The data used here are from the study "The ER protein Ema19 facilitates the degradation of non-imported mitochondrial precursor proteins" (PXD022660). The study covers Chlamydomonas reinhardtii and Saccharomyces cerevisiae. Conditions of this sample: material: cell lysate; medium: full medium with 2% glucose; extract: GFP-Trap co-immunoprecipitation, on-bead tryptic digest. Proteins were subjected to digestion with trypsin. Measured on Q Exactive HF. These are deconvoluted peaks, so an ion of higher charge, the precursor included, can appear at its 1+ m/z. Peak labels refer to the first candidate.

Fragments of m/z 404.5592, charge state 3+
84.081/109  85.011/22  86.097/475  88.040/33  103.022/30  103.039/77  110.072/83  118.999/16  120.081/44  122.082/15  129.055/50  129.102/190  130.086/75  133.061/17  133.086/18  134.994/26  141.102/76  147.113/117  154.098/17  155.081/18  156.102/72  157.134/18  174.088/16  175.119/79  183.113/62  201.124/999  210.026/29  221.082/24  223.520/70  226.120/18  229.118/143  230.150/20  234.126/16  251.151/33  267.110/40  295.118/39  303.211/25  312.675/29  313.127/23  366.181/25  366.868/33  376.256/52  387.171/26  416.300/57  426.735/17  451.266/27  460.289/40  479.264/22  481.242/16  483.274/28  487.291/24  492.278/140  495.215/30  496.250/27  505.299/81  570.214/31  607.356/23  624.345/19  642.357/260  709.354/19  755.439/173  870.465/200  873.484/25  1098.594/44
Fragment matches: 147.11 y1 +K; 376.26 y3 +TK; 505.30 y4 +E; 642.36 y5 +H; 755.44 y6 +I; 870.47 y7 +D; 492.28 y8^2 +I; 229.12 b2 +DI; 129.10 y1-H2O; 130.09 y1-NH3; 487.29 y4-H2O; 624.35 y5-H2O; 312.68 y5-H2O^2; 426.74 y7-H2O^2; 483.27 y8-H2O^2; 88.04 a1; 201.12 a2; 230.15 int TK; 251.15 int IH; 267.11 int HE; 479.26 int IDIH; 481.24 int IHET; 496.25 int HETK; 84.08 K-NH3 immonium; 86.10 L/I immonium; 110.07 H immonium
Proposed peptides: {"DIIDIHETKK": "confident"}
Mass error: +0.0 ppm; Matched intensity: 72%; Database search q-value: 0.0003; From protein: Long-chain-fatty-acid--CoA ligase 4 (FAA4, P47912); Location: 63-72; Taxon: Saccharomyces cerevisiae